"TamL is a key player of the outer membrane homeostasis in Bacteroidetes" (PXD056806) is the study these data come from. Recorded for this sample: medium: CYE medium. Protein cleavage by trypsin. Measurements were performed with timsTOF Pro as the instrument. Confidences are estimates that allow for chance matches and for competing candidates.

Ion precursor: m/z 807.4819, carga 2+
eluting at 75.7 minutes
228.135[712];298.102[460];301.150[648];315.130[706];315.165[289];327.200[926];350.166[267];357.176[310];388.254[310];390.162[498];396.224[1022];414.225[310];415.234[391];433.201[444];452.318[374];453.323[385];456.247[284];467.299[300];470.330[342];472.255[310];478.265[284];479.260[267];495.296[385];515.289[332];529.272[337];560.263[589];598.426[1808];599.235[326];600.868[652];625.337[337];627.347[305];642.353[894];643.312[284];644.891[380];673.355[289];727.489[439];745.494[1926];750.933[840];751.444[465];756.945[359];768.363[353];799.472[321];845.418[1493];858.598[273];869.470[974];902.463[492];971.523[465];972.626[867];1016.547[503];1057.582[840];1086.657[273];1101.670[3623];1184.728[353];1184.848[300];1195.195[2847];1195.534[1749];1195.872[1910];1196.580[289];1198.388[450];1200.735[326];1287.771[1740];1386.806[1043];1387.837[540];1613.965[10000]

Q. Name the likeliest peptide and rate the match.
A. INVSVENIFPLIKK, probability 99%

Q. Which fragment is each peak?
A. 228.135 (b2), 301.150 (int NVS), 327.200 (b3), 357.176 (int ENI), 396.224 (b4-H2O), 456.247 (int VENI), 472.255 (int NIFP), 495.296 (b5-H2O), 598.426 (y5), 600.868 (y10++), 642.353 (b6), 745.494 (y6), 750.933 (y13++), 858.598 (y7), 869.470 (b8), 972.626 (y8), 1016.547 (b9), 1101.670 (y9), 1200.735 (y10), 1287.771 (y11), 1613.965 (p)

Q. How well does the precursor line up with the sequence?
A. From the calculated m/z, 807.4849, an error of -3.7 ppm follows.

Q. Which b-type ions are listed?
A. b2, b3, b6, b8 and b9.

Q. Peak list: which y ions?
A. y5, y6, y7, y8, y9, y10, y11 and y13.